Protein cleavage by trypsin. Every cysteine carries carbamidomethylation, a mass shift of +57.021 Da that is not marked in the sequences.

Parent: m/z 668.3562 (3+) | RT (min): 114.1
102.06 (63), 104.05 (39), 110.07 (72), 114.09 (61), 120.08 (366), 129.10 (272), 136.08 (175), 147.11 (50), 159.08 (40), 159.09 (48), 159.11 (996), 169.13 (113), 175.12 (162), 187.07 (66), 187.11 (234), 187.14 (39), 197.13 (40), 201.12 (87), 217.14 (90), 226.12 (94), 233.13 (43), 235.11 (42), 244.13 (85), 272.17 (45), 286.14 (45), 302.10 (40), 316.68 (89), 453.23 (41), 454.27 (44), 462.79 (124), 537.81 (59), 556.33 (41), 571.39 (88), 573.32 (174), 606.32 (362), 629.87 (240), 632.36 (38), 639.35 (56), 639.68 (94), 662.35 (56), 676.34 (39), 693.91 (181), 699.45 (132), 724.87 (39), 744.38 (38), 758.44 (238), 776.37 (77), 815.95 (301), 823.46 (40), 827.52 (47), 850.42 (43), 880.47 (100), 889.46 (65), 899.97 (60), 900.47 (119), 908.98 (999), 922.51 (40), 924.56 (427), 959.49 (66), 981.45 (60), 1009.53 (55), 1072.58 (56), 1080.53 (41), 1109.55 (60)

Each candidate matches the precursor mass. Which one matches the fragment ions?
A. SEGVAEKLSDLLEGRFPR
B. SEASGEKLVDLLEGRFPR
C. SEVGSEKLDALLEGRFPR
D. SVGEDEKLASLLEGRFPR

The answer is D.

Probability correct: 99%
Peak identities:
- 175.12: y1 +R
- 272.17: y2 +P
- 632.36: y5 +GRF
- 316.68: y5++
- 537.81: y9++
- 573.32: y10++ +A
- 629.87: y11++ +L
- 693.91: y12++ +K
- 758.44: y13++ +E
- 815.95: y14++ +D
- 880.47: y15++ +E
- 908.98: y16++ +G
- 606.32: y16+++
- 639.35: y17+++ +V
- 187.11: b2 +SV
- 244.13: b3 +G
- 744.38: y6-NH3
- 899.97: y16-H2O++
- 900.47: y16-NH3++
- 226.12: b3-H2O
- 159.11: a2
- 662.35: precursor-H2O+++
- 159.08: internal AS
- 187.07: internal GE
- 201.12: internal SL
- 286.14: internal VGE
- 302.10: internal GED
- 102.06: imm(E)
- 120.08: imm(F)
- 639.68: y17+++ 13C